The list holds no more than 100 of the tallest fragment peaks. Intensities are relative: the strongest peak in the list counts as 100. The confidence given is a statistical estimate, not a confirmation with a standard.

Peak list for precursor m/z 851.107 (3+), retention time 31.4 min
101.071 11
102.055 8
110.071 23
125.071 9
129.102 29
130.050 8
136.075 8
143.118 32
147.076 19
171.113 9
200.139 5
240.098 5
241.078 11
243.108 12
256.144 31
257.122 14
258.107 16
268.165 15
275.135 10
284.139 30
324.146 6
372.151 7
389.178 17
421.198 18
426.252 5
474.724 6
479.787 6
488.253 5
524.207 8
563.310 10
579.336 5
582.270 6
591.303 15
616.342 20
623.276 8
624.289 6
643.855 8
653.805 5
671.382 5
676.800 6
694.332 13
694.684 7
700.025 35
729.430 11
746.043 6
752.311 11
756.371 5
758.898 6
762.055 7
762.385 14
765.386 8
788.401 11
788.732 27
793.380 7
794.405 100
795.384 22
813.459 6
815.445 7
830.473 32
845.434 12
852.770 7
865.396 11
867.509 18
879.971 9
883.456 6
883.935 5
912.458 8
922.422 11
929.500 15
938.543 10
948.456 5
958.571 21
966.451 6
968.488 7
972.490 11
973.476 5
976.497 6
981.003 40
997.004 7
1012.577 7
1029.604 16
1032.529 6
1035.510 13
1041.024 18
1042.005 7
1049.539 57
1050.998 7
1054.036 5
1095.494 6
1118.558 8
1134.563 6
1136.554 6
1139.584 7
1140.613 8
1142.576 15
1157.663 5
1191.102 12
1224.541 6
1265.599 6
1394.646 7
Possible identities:
1) GLPWHCVELTEEQAKTLKVNQQ (confidence 99%)
Modifications: none; Formula: C112H179N31O35S; Calculated monoisotopic mass: 2550.2901 Da; Bonds covered: 20 of 21; Protein: Saccharopine dehydrogenase (Amuc_0148, B2ULU8); Position in protein: 388-409; Organism: Akkermansia muciniphila; Observed mass: 2550.299 Da; Residues whose order the peaks leave open: G1-L2
Peaks accounted for:
101.071 immonium Q
102.055 immonium E
110.071 immonium H
130.050 y1-NH3
143.118 a2
147.076 y1
171.113 b2
200.139 int(AK)
241.078 int(HC)
243.108 int(NQ)
256.144 int(PW-CO)
257.122 y2-H2O
258.107 y2-NH3
268.165 b3
275.135 y2
284.139 int(PW)
324.146 int(WH)
372.151 y3-NH3
389.178 y3
421.198 int(PWH)
479.787 y8++
524.207 int(PWHC)
563.310 a5
579.336 y10++
591.303 b5
616.342 y5
623.276 int(PWHCV)
643.855 y11++
729.430 y6
758.898 y13++
762.055 y19+++
762.385 y19+++ 13C
765.386 a7
793.380 b7
794.405 y20+++
815.445 y14++
830.473 y7
845.434 parent-NH3+++
879.971 y15++
922.422 b8
929.500 y16++
958.571 y8
968.488 b17++
972.490 y17-NH3++
981.003 y17++
1012.577 y9-NH3
1029.604 y9
1032.529 b18++
1035.510 b9
1041.024 y18-NH3++
1049.539 y18++
1136.554 b10
1142.576 y19++
1157.663 y10
1191.102 y20++
1265.599 b11
1394.646 b12

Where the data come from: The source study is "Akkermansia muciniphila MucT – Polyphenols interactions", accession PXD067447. The origin of the sample is Akkermansia muciniphila ATCC BAA-835. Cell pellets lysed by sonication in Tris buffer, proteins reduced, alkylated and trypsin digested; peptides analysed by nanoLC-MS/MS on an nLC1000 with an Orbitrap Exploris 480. Sample conditions: strain: MucT (ATCC BAA-835); material: cells; medium: basal medium; treatment: vehicle control; time: 21 h. The digest was prepared with trypsin. Tandem mass spectra were obtained on Orbitrap Exploris 480 by means of HCD fragmentation.